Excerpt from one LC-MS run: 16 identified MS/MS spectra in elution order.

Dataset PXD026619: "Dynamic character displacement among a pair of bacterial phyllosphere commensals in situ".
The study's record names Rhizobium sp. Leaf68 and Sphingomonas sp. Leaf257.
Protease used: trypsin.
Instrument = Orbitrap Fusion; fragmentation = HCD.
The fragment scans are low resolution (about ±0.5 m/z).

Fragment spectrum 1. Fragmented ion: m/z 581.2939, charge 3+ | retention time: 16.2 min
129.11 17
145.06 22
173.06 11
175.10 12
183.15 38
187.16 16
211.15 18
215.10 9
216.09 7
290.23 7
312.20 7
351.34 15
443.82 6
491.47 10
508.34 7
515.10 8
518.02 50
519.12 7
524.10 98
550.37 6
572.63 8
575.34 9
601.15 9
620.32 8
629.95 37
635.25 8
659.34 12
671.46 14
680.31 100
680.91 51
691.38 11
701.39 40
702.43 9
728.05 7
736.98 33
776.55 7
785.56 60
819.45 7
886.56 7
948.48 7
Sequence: TAPLTGGEEGKPGKEDR
Estimated confidence: 0.99
Calculated mass: 1740.8642 Da
Precursor mass error: -2.5 ppm
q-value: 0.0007
Peak assignments:
175.10	y1
290.23	y2
701.39	y6
351.34	y6 2+
886.56	y8
443.82	y8 2+
508.34	y9 2+
572.63	y10 2+
601.15	y11 2+
629.95	y12 2+
680.31	y13 2+
736.98	y14 2+
785.56	y15 2+
524.10	y15 3+
173.06	b2
671.46	y13-H2O 2+
728.05	y14-H2O 2+
145.06	a2
575.34	precursor-H2O 3+
702.43	y6 13C

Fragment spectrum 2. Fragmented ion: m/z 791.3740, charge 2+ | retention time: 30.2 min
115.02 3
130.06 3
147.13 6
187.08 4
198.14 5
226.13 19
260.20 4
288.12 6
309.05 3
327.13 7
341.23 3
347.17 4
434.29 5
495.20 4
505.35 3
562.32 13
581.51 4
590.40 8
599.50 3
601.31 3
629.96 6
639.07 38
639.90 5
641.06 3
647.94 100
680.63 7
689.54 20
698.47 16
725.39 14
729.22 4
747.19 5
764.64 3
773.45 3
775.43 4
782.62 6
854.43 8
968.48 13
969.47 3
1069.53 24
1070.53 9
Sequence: ADTPQTNEYGASSIK
Estimated confidence: 0.99
Calculated mass: 1580.7318 Da
Precursor mass error: +1.0 ppm
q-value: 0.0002
Peak assignments:
147.13	y1
347.17	y3
434.29	y4
505.35	y5
562.32	y6
725.39	y7
854.43	y8
968.48	y9
1069.53	y10
599.50	y11 2+
647.94	y12 2+
698.47	y13 2+
187.08	b2
288.12	b3
130.06	y1-NH3
639.07	y12-H2O 2+
689.54	y13-H2O 2+
495.20	b5-H2O
969.47	y9 13C
1070.53	y10 13C

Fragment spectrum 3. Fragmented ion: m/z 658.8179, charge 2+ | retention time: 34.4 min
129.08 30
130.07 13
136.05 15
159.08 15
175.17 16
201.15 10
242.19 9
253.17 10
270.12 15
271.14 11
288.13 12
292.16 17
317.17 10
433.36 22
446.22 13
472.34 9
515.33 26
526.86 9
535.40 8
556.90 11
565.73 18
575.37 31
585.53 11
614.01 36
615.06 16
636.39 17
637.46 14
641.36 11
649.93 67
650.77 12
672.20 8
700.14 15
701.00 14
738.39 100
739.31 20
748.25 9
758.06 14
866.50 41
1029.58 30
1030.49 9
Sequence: WTYKYEEAAR
Estimated confidence: 0.99
Calculated mass: 1315.6197 Da
Precursor mass error: +1.2 ppm
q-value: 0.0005
Peak assignments:
175.17	y1
317.17	y3
446.22	y4
575.37	y5
738.39	y6
866.50	y7
1029.58	y8
515.33	y8 2+
565.73	y9 2+
288.13	b2
270.12	b2-H2O
649.93	precursor-H2O 2+
136.05	immonium Y
739.31	y6 13C
1030.49	y8 13C

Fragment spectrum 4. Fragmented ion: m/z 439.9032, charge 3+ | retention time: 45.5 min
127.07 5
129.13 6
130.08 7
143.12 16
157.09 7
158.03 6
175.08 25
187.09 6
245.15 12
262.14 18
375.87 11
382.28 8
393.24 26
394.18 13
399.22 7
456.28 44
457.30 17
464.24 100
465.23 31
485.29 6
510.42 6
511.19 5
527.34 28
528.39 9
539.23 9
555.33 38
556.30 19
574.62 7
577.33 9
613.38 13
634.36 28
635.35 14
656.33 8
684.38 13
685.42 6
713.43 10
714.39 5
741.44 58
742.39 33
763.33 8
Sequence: RLEGVEGIAMSR
Estimated confidence: 0.99
Calculated mass: 1316.6871 Da
Precursor mass error: +0.5 ppm
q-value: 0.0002
Peak assignments:
175.08	y1
262.14	y2
393.24	y3
464.24	y4
577.33	y5
634.36	y6
763.33	y7
399.22	b3
456.28	b4
555.33	b5
684.38	b6
741.44	b7
157.09	y1-H2O
245.15	y2-NH3
129.13	a1
527.34	a5
382.28	y7 2+ or b3-NH3
457.30	b4 13C
465.23	y4 13C
635.35	y6 13C
685.42	b6 13C
742.39	b7 13C

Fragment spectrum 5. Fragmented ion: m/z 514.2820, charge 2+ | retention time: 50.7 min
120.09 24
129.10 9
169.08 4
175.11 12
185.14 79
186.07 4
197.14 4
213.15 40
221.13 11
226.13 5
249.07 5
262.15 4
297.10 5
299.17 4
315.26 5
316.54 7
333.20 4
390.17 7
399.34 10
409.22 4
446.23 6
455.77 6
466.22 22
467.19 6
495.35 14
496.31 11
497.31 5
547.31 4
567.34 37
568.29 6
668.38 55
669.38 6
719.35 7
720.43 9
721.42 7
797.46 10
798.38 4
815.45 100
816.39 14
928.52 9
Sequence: VLFTTGYAR
Estimated confidence: 0.99
Calculated mass: 1026.5498 Da
Precursor mass error: -0.4 ppm
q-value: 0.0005
Peak assignments:
175.11	y1
409.22	y3
466.22	y4
567.34	y5
668.38	y6
815.45	y7
928.52	y8
213.15	b2
797.46	y7-H2O
399.34	y7-H2O 2+
455.77	y8-H2O 2+
185.14	a2
120.09	immonium F
467.19	y4 13C
568.29	y5 13C
669.38	y6 13C
816.39	y7 13C

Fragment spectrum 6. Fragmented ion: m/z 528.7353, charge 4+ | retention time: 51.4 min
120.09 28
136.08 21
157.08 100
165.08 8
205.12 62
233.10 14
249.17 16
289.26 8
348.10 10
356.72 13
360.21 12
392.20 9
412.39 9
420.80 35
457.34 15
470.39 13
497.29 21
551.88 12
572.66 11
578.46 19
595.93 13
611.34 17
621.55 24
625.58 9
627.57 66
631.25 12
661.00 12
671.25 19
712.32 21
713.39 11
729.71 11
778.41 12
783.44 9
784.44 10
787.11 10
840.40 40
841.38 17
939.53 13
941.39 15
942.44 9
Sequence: TMFC(+57.02)DHAFYVGATNHNAR
Estimated confidence: 0.99
Calculated mass: 2110.9102 Da
Precursor mass error: +0.9 ppm
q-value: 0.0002
Peak assignments:
360.21	y3
497.29	y4
249.17	y4 2+
611.34	y5
712.32	y6
356.72	y6 2+
783.44	y7
392.20	y7 2+
840.40	y8
420.80	y8 2+
939.53	y9
470.39	y9 2+
551.88	y10 2+
625.58	y11 2+
661.00	y12 2+
729.71	y13 2+
787.11	y14 2+
627.57	y16 3+
671.25	y17 3+
233.10	b2
157.08	y1-H2O
205.12	a2
578.46	b9-H2O 2+ or y15 3+
120.09	immonium F
136.08	immonium Y
713.39	y6 13C
841.38	y8 13C

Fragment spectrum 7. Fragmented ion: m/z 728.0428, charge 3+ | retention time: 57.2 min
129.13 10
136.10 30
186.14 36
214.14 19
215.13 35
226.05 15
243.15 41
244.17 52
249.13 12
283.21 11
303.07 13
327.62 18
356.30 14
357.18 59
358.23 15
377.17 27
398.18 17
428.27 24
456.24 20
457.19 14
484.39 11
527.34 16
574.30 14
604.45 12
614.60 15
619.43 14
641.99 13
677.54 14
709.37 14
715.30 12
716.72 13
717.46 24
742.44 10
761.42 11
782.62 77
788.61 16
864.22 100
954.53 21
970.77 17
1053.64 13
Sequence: LENVYIPAGGDVPDREVNPK
Estimated confidence: 0.99
Calculated mass: 2181.1066 Da
Precursor mass error: -0.0 ppm
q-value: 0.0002
Peak assignments:
244.17	y2
358.23	y3
742.44	y6
954.53	y8
1053.64	y9
527.34	y9 2+
641.99	y12 2+
677.54	y13 2+
484.39	y14 3+
782.62	y15 2+
864.22	y16 2+
970.77	y18 2+
243.15	b2
357.18	b3
456.24	b4
619.43	b5
129.13	y1-H2O
604.45	y11-H2O 2+
715.30	b6-NH3
215.13	a2
428.27	a4 or y12 3+
136.10	immonium Y

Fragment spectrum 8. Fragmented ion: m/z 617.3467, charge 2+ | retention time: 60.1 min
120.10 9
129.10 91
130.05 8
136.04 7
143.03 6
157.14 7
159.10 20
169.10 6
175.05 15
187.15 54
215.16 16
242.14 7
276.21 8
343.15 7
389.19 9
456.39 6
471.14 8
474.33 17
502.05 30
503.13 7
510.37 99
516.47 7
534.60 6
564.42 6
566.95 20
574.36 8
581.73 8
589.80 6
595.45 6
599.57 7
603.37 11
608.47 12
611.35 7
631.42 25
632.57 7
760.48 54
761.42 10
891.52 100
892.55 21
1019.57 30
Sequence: TLKMEELLTR
Estimated confidence: 0.99
Calculated mass: 1232.6799 Da
Precursor mass error: -0.8 ppm
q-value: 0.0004
Peak assignments:
175.05	y1
276.21	y2
389.19	y3
631.42	y5
760.48	y6
891.52	y7
1019.57	y8
510.37	y8 2+
566.95	y9 2+
215.16	b2
343.15	b3
474.33	b4
603.37	b5
157.14	y1-H2O
456.39	b4-H2O
187.15	a2
608.47	precursor-H2O 2+
632.57	y5 13C
761.42	y6 13C
892.55	y7 13C

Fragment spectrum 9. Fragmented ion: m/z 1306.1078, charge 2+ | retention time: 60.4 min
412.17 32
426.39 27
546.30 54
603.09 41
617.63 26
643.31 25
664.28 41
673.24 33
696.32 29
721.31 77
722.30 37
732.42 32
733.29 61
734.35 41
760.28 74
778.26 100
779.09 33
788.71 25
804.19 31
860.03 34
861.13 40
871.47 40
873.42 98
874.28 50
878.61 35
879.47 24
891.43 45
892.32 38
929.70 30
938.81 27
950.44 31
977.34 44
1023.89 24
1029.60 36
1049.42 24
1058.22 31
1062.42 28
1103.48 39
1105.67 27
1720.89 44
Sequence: AYMTSHSIPDGSIATEAFGEQRDK
Estimated confidence: 0.90
Calculated mass: 2610.2020 Da
Precursor mass error: -0.4 ppm
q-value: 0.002
Peak assignments:
546.30	y4
732.42	y6
879.47	y7
950.44	y8
1720.89	y16
861.13	y16 2+
1029.60	y19 2+
778.26	b7
891.43	b8
1103.48	b10
1062.42	y9-NH3
673.24	b6-H2O
760.28	b7-H2O
873.42	b8-H2O
779.09	b7 13C
874.28	b8-H2O 13C

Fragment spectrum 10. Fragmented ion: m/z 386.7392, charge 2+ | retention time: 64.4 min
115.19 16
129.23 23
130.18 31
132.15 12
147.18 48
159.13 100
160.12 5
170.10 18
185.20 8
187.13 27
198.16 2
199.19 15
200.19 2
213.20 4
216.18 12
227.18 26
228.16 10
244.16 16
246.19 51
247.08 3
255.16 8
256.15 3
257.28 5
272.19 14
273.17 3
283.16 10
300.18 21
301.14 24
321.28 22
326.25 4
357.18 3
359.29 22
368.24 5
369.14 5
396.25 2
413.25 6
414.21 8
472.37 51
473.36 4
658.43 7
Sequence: GGWLIVK
Estimated confidence: 0.99
Calculated mass: 771.4643 Da
Precursor mass error: -0.6 ppm
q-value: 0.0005
Peak assignments:
147.18	y1
246.19	y2
359.29	y3
472.37	y4
658.43	y5
115.19	b2
301.14	b3
414.21	b4
283.16	b3-H2O
396.25	b4-H2O
159.13	immonium W
473.36	y4 13C

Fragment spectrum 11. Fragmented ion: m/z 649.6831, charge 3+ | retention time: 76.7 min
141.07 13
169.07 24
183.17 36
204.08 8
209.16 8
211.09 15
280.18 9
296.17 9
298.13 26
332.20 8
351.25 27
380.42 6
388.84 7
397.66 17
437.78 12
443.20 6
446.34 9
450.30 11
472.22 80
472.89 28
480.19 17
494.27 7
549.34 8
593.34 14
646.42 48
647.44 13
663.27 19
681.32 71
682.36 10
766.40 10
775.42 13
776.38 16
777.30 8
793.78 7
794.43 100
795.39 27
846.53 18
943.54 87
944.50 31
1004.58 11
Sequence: AHAAESNLPIPAEPVVFGK
Estimated confidence: 0.99
Calculated mass: 1946.0262 Da
Precursor mass error: +0.7 ppm
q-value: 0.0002
Peak assignments:
204.08	y2
450.30	y4
549.34	y5
646.42	y6
775.42	y7
846.53	y8
943.54	y9
472.22	y9 2+
209.16	b2
280.18	b3
141.07	b3 2+
480.19	b5
681.32	b7
794.43	b8
397.66	b8 2+
446.34	b9 2+
1004.58	b10
663.27	b7-H2O
332.20	b7-H2O 2+
776.38	b8-H2O
766.40	a8
351.25	y3 or b4
647.44	y6 13C
682.36	b7 13C
777.30	b8-H2O 13C
795.39	b8 13C
944.50	y9 13C

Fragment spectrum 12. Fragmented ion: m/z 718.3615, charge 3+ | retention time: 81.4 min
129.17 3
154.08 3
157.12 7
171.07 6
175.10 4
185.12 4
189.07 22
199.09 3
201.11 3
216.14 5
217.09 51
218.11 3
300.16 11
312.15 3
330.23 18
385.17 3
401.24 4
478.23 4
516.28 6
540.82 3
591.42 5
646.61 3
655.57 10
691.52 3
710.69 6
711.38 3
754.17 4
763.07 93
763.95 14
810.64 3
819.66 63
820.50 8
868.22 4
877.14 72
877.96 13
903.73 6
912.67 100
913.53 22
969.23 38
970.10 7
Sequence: SEIADISQQTGMALTEFRR
Estimated confidence: 0.99
Calculated mass: 2152.0583 Da
Precursor mass error: +2.0 ppm
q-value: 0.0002
Peak assignments:
175.10	y1
478.23	y3
591.42	y10 2+
655.57	y11 2+
763.07	y13 2+
819.66	y14 2+
877.14	y15 2+
912.67	y16 2+
969.23	y17 2+
217.09	b2
330.23	b3
401.24	b4
516.28	b5
199.09	b2-H2O
312.15	b3-H2O
189.07	a2

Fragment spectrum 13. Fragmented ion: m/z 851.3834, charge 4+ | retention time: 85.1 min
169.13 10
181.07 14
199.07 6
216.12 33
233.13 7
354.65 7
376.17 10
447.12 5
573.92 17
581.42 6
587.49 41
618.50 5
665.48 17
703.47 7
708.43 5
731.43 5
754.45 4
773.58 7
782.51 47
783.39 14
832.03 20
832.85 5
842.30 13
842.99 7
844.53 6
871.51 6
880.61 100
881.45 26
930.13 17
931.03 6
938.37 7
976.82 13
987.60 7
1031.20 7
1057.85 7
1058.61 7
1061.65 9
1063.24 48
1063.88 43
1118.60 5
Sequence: SQPYDAYDKVDFDVPVGTSGDC(+57.02)YDRFMVR
Estimated confidence: 0.90
Calculated mass: 3401.4969 Da
Precursor mass error: +2.2 ppm
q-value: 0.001
Peak assignments:
708.43	y5
354.65	y5 2+
573.92	y8 2+
703.47	y11 2+
782.51	y13 2+
832.03	y14 2+
880.61	y15 2+
587.49	y15 3+
930.13	y16 2+
987.60	y17 2+
1118.60	y19 2+
938.37	y24 3+
976.82	y25 3+
216.12	b2
199.07	b2-NH3

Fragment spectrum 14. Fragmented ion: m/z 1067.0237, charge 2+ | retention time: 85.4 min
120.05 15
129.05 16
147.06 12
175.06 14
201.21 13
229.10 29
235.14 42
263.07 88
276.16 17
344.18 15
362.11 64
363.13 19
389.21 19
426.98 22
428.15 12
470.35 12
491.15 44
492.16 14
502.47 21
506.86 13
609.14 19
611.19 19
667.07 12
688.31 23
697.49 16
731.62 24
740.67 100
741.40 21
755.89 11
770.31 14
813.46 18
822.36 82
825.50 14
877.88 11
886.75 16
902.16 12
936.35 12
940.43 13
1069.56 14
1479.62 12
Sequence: DFVEYPSQVNEHWLLTR
Estimated confidence: 0.99
Calculated mass: 2132.0327 Da
Precursor mass error: +0.1 ppm
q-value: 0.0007
Peak assignments:
175.06	y1
276.16	y2
389.21	y3
502.47	y4
688.31	y5
825.50	y6
1479.62	y12
740.67	y12 2+
822.36	y13 2+
886.75	y14 2+
263.07	b2
362.11	b3
491.15	b4
344.18	b3-H2O
235.14	a2
120.05	immonium F
363.13	b3 13C
492.16	b4 13C

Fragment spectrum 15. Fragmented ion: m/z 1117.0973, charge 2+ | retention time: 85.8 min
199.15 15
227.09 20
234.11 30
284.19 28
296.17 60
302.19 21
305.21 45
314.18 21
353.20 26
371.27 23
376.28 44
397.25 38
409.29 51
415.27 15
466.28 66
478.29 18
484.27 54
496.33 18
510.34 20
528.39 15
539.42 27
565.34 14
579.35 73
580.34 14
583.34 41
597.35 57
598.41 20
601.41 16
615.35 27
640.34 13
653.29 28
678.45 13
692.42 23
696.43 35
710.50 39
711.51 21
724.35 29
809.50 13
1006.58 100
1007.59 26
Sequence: IISITSIVGATGNPGQANYAASK
Estimated confidence: 0.99
Calculated mass: 2232.1750 Da
Precursor mass error: +2.3 ppm
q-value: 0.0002
Peak assignments:
234.11	y2
305.21	y3
376.28	y4
539.42	y5
653.29	y6
724.35	y7
1006.58	y10
227.09	b2
314.18	b3
528.39	b5
615.35	b6
296.17	b3-H2O
409.29	b4-H2O
510.34	b5-H2O
597.35	b6-H2O
710.50	b7-H2O
809.50	b8-H2O
199.15	a2
598.41	b6-H2O 13C
711.51	b7-H2O 13C
1007.59	y10 13C

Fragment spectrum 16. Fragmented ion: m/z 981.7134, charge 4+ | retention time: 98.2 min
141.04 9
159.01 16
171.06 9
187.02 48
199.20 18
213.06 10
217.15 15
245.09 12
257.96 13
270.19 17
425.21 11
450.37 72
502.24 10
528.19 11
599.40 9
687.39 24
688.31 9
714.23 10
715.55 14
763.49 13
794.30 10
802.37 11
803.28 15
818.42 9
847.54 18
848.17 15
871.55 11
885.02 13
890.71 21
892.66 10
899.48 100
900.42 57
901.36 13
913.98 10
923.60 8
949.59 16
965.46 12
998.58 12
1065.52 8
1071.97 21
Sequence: GEAPFSTDANLLHTSSEGKVLEDPWDEVPDYVYSR
Estimated confidence: 0.90
Calculated mass: 3922.8174 Da
Precursor mass error: +1.8 ppm
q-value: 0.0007
Peak assignments:
425.21	y3
687.39	y5
802.37	y6
899.48	y7
450.37	y7 2+
998.58	y8
763.49	y12 2+
187.02	b2
257.96	b3
502.24	b5
245.09	y2-NH3
159.01	immonium W
688.31	y5 13C
900.42	y7 13C